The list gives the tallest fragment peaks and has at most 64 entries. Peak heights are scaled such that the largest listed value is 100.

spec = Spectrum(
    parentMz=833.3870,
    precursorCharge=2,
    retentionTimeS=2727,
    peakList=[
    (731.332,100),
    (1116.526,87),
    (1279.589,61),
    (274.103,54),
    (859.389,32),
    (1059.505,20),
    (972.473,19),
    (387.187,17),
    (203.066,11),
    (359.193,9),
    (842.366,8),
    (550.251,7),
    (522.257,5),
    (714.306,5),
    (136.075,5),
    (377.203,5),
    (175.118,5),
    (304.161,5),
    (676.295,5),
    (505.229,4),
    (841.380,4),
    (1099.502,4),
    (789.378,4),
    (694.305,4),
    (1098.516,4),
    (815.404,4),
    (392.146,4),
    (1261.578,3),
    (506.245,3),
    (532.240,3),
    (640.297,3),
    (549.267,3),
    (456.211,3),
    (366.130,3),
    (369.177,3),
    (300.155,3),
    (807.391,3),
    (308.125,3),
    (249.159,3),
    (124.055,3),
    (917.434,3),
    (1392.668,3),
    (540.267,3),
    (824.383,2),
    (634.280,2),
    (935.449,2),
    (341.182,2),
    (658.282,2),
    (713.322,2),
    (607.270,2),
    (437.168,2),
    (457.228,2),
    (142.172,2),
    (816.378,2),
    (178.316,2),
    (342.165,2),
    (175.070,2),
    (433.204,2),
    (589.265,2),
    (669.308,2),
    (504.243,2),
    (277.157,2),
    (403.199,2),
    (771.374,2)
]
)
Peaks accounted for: y1 = 175.118 | y2 = 304.161 | y3 = 433.204 | y5 = 634.280 | y6 = 731.332 | y7 = 859.389 | y8 = 972.473 | y9 = 1059.505 | y10 = 1116.526 | y11 = 1279.589 | y11^2 = 640.297 | y12 = 1392.668 | b2 = 203.066 | b3 = 274.103 | b4 = 387.187 | b5 = 550.251 | b6 = 607.270 | b7 = 694.305 | b8 = 807.391 | b9 = 935.449 | y6-H2O = 713.322 | y6-NH3 = 714.306 | y7-H2O = 841.380 | y7-NH3 = 842.366 | y10-H2O = 1098.516 | y10-NH3 = 1099.502 | y11-H2O = 1261.578 | b4-H2O = 369.177 | b5-H2O = 532.240 | b6-H2O = 589.265 | b7-H2O = 676.295 | b8-H2O = 789.378 | b9-H2O = 917.434 | a2 = 175.070 | a4 = 359.193 | a5 = 522.257 | prec-H2O^2 = 824.383 | internal-LY-CO = 249.159 | internal-LY = 277.157 | internal-DAL = 300.155 | internal-YGS = 308.125 | immonium Y = 136.075
Sequence: SDALYGSLQPSNEER [0.99]
Precursor error: -2.8 ppm | Intensity explained: 90% | Neutral mass: 1664.759 Da | Stretches of unproven order: S1-D2, S11-N12

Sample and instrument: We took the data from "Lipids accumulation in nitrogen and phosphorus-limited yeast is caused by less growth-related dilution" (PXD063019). Species listed for the study: Yarrowia lipolytica and Rhodotorula toruloides. Sample details: strain: IFO0880; material: cells; method: label-free data-dependent acquisition, Orbitrap Fusion Lumos. Proteins were cut into peptides with trypsin. The technique used to fragment the peptides was HCD.